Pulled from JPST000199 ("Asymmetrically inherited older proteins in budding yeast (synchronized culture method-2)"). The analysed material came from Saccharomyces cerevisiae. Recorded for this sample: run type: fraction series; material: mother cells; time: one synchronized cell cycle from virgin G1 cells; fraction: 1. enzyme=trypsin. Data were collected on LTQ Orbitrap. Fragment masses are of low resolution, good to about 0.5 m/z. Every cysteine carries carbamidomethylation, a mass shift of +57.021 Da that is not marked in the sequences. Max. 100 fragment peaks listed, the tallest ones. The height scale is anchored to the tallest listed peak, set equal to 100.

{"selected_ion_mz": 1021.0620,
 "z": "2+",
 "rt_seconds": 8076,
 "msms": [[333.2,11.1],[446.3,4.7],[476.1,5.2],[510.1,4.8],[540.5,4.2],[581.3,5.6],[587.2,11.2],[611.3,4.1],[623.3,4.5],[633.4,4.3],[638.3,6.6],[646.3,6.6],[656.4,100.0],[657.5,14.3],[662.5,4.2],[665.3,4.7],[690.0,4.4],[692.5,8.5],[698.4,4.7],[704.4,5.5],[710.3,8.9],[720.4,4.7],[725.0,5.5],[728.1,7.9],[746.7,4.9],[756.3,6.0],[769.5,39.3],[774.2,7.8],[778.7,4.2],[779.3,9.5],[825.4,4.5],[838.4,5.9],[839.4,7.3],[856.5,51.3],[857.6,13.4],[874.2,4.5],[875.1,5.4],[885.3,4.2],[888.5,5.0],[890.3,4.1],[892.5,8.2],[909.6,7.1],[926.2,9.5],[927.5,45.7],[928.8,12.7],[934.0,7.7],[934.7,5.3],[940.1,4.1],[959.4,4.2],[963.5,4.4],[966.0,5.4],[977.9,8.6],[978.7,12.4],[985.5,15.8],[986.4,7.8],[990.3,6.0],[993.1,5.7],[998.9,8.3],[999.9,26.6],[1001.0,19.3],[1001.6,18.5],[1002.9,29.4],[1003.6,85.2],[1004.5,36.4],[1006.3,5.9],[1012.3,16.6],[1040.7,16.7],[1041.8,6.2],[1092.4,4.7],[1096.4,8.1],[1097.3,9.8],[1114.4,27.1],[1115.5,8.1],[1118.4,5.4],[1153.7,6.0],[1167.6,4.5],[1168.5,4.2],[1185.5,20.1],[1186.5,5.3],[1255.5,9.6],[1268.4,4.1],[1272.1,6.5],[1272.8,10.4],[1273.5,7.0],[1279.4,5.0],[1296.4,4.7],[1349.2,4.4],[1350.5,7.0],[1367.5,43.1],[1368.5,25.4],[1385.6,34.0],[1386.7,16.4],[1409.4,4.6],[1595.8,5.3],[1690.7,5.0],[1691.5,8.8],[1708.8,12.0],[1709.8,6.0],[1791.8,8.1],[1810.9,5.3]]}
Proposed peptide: DTLEDSLNLIASLPLLTGR
Conf.: almost certain
PTMs: none; Mass error: -0.4 ppm; Share of listed intensity explained: 44%; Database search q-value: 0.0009; Taxon: Saccharomyces cerevisiae; Precursor neutral mass: 2040.109 Da; Stretches of unproven order: T2-L7, P14-L15, T17-R19
Identified fragments: 333.2 is y3+, 446.3 is y4+, 638.3 is y6-H2O+, 656.4 is y6+, 657.5 is y6+ M+1, 756.3 is b7-H2O+, 769.5 is y7+, 774.2 is b7+, 838.4 is y8-H2O+, 839.4 is y8-NH3+, 856.5 is y8+, 857.6 is y8+ M+1, 888.5 is b8+, 909.6 is y9-H2O+, 927.5 is y9+, 963.5 is y18++, 1012.3 is parent-H2O++, 1040.7 is y10+, 1041.8 is y10+ M+1, 1114.4 is b10+, 1115.5 is b10+ M+1, 1153.7 is y11+, 1167.6 is b11-H2O+, 1185.5 is b11+, 1186.5 is b11+ M+1, 1255.5 is b12-NH3+, 1385.6 is b13+, 1386.7 is b13+ M+1, 1595.8 is b15+, 1708.8 is b16+, 1709.8 is b16+ M+1